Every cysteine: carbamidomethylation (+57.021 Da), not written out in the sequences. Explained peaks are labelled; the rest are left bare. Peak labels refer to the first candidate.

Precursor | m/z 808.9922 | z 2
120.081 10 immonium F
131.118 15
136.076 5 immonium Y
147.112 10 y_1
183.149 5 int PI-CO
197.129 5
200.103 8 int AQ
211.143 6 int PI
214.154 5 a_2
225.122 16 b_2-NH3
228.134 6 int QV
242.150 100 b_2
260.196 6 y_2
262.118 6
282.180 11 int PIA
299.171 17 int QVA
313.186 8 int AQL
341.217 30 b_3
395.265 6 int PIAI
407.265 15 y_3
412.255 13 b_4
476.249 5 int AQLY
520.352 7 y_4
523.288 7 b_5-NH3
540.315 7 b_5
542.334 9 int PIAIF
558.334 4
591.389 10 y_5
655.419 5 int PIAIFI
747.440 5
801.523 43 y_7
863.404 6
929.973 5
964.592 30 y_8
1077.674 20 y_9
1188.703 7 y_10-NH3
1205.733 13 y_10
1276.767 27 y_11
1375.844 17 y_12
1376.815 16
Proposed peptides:
1. LQVAQLYPIAIFIK [very strong, 99%]
Modified residues: none | Theoretical neutral mass: 1615.9702 Da | Error: -0.2 ppm | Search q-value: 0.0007 | Protein's organism: Mus musculus | Residues the ladder does not order: L1-Q2, P8-I9

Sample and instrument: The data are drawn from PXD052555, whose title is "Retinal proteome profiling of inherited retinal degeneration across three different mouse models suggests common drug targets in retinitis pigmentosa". The sample was obtained from Mus musculus. Sample details: material: retina; genotype: Pde6b rd10 homozygous; health: retinitis pigmentosa model; time: postnatal day 38; setting: dark rearing to postnatal day 28, then cyclic light rearing for 9 days; sex: male. The proteins underwent trypsin digestion. Note that the data were acquired on Q Exactive with HCD fragmentation.